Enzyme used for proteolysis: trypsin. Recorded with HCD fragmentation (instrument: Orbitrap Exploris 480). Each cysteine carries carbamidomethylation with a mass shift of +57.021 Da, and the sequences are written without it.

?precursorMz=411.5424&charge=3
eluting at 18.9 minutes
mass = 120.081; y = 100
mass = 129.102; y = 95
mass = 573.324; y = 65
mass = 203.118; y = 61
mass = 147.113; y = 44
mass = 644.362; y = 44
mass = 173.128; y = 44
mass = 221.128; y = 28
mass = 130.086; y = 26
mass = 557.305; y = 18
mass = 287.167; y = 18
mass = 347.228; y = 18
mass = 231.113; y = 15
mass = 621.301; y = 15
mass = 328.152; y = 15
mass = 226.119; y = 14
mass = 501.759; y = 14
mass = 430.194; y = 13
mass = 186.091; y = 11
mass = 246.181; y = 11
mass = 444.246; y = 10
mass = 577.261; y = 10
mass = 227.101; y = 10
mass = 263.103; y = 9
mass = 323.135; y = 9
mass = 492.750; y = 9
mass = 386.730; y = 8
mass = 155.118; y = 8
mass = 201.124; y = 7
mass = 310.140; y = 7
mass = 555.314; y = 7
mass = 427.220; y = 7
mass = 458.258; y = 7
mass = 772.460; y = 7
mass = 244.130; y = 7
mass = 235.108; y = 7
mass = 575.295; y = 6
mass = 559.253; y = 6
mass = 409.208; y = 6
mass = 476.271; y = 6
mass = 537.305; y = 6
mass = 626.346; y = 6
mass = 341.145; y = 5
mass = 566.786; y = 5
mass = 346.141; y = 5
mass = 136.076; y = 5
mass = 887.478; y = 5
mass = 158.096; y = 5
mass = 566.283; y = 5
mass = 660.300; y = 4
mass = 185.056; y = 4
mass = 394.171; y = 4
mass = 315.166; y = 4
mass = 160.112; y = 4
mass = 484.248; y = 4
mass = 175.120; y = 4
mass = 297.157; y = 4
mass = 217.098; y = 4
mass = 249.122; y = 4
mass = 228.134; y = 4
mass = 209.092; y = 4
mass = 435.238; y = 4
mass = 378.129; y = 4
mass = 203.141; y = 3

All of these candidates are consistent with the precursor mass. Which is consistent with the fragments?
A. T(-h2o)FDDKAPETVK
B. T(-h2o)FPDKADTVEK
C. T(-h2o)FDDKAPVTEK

Answer: A

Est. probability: 85%
Fragment annotation: y1 = 147.113, y2 = 246.181, y3 = 347.228, y4 = 476.271, y5 = 573.324, y5++ = 287.167, y6 = 644.362, y7 = 772.460, y7++ = 386.730, y8 = 887.478, y8++ = 444.246, y9++ = 501.759, y10++ = 575.295, b2 = 231.113, b3 = 346.141, b6 = 660.300, y1-H2O = 129.102, y1-NH3 = 130.086, y4-H2O = 458.258, y5-H2O = 555.314, y6-H2O = 626.346, y8-H2O++ = 435.238, y9-H2O++ = 492.750, y10-H2O++ = 566.283, y10-NH3++ = 566.786, a2 = 203.118, TV-CO internal = 173.128, TV internal = 201.124, PE-H2O internal = 209.092, PE internal = 227.101, FD-CO internal = 235.108, DK internal = 244.130, FD internal = 263.103, PET-H2O internal = 310.140, DKA internal = 315.166, PET internal = 328.152, FDD internal = 378.129, PETV internal = 427.220, DDKA internal = 430.194, immonium F = 120.081